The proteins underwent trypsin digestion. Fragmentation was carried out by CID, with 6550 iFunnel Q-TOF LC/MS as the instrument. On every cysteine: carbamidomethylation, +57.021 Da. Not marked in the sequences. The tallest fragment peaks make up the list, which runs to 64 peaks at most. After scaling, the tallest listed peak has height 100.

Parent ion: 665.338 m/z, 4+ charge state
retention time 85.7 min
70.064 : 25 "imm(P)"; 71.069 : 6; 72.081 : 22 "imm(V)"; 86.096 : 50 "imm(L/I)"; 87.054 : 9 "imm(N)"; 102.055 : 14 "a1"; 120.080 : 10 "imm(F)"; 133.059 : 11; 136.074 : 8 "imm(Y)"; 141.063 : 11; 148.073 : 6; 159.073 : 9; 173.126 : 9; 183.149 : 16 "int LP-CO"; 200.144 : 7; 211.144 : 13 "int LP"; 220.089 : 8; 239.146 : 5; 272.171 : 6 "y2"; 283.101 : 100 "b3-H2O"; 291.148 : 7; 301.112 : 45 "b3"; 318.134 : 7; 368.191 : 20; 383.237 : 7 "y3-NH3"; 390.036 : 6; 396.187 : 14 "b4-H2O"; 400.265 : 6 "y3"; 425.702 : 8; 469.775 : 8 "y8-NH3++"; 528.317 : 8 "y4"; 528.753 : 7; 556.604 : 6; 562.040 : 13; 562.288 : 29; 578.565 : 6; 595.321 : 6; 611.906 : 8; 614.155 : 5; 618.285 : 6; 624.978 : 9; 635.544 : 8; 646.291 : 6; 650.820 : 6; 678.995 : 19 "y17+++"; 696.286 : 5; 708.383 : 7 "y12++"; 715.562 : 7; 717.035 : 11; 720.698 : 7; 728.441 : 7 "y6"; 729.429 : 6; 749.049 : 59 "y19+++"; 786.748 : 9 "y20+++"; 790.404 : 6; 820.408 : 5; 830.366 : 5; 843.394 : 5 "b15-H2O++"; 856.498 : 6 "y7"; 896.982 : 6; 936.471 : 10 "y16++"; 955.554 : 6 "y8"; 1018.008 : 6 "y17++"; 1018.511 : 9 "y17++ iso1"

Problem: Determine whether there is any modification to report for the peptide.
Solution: No, there is none to report.

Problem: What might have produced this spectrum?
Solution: {"EGNLPLYGFHDPESFVQSIQKPR": 0.99}

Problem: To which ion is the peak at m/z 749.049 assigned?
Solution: The ion observed at m/z 749.049 is y19+++. It represents the last 19 residues (PLYGFHDPESFVQSIQKPR), charge 3+.

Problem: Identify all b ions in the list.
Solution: b3.